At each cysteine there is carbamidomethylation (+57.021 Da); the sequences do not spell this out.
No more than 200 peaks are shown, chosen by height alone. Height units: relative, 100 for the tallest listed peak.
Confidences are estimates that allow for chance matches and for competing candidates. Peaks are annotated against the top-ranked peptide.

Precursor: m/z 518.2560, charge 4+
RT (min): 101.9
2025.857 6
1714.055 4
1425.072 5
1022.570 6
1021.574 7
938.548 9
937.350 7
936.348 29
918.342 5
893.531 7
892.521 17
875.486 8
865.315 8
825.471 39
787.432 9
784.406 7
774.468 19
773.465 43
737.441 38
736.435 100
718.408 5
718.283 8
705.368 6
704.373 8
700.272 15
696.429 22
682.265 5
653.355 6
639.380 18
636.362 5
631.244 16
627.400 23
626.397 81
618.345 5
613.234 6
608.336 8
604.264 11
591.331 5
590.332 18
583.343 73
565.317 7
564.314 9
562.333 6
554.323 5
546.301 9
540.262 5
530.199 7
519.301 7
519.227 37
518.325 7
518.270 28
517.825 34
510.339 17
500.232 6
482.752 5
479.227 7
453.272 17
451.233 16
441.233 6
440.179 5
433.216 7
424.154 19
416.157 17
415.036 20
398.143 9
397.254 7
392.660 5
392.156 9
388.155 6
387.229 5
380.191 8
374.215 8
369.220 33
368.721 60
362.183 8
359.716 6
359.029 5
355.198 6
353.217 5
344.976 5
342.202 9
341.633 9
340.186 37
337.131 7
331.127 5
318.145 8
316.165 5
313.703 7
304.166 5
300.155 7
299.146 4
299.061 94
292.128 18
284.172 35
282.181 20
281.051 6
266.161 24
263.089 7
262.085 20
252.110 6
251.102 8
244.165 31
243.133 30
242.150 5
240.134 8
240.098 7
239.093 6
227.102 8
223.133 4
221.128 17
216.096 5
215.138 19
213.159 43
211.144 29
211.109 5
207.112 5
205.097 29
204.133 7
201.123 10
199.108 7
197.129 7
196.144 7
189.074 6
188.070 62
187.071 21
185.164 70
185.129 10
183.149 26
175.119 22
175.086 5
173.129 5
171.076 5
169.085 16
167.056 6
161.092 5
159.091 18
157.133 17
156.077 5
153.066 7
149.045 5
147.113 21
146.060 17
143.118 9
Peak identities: 147.11 y1, 251.10 a2, 266.16 y2-18, 284.17 y2, 300.16 internal LEG, 340.19 internal PEL, 359.72 y6-18^2+, 368.72 y6^2+, 369.22 y6^2+ 13C, 397.25 y3, 398.14 b3-18, 416.16 b3, 424.15 b7-18^2+, 453.27 internal PELL, 510.34 y4, 530.20 b4, 590.33 internal PELLH, 591.33 internal PELLH 13C, 613.23 b5-18, 631.24 b5, 639.38 y5, 700.27 b6-18, 718.28 b6, 736.44 y6, 737.44 y6 13C, 865.32 b7, 892.52 y8, 893.53 y8 13C, 918.34 b8-18, 936.35 b8, 937.35 b8 13C, 1021.57 y9, 1022.57 y9 13C
Top candidate: DYHNTSM(ox)ALEGVPELLHK, 0.99
Chemical formula: C90H140N24O30S
Theoretical neutral mass: 2068.9888 Da
Protein match: Ankyrin repeat domain-containing protein 13A (Ankrd13a, Q80UP5)
Residues: 98-115
Protein's organism: Mus musculus
Measured neutral mass: 2068.995 Da

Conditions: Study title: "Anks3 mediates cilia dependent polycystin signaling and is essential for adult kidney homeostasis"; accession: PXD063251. The sample was taken from Mus musculus. The sample: strain: Pkd1 flox/flox; Pax8rtTA; TetOCre; material: primary kidney cell culture; extract: anti-Anks3 immunoprecipitate, 75 kDa gel band. Proteolysis: trypsin. MS used: Q Exactive Plus.